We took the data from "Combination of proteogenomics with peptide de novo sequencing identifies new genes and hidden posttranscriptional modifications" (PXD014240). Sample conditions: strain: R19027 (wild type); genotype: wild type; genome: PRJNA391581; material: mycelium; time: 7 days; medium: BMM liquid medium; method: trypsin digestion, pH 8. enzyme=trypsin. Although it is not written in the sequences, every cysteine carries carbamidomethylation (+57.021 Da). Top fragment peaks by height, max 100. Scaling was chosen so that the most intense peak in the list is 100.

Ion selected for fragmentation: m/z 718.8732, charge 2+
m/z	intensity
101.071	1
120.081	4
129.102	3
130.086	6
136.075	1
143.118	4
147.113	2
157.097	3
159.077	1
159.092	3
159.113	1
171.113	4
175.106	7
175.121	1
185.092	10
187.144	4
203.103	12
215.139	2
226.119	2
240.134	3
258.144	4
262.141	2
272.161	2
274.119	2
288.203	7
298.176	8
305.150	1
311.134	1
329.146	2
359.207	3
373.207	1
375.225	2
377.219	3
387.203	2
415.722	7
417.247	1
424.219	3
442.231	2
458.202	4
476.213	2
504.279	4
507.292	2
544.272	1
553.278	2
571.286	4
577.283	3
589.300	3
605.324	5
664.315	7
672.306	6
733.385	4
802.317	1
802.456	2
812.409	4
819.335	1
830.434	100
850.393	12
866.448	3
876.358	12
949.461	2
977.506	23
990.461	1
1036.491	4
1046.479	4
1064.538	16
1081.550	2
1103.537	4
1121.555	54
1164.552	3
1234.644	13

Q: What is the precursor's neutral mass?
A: 1435.732 Da, the result of (m/z minus 1.00728) times 2.

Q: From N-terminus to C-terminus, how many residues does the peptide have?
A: The peptide has 13 residues.

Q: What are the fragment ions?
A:
175.121  y1
288.203  y2
417.247  y3
504.279  y4
605.324  y5
733.385  y6
830.434  y7
415.722  y7^2
977.506  y8
1064.538  y9
1121.555  y10
1234.644  y11
203.103  b2
373.207  b4
1103.537  y10-18
185.092  b2-18
298.176  b3-18
442.231  b5-18
589.300  b6-18
175.106  a2
143.118  int(IG-28)
171.113  int(IG)
187.144  int(TI-28)
215.139  int(TI)
226.119  int(PQ)
240.134  int(IGS-18)
258.144  int(IGS)
272.161  int(TIG)
101.071  immonium Q
120.081  immonium F

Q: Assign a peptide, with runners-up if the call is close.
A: TTIGSFPQTSEIR
Confidence in the match: almost certain
Competing matches: -

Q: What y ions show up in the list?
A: y1, y2, y3, y4, y5, y6, y7, y8, y9, y10 and y11.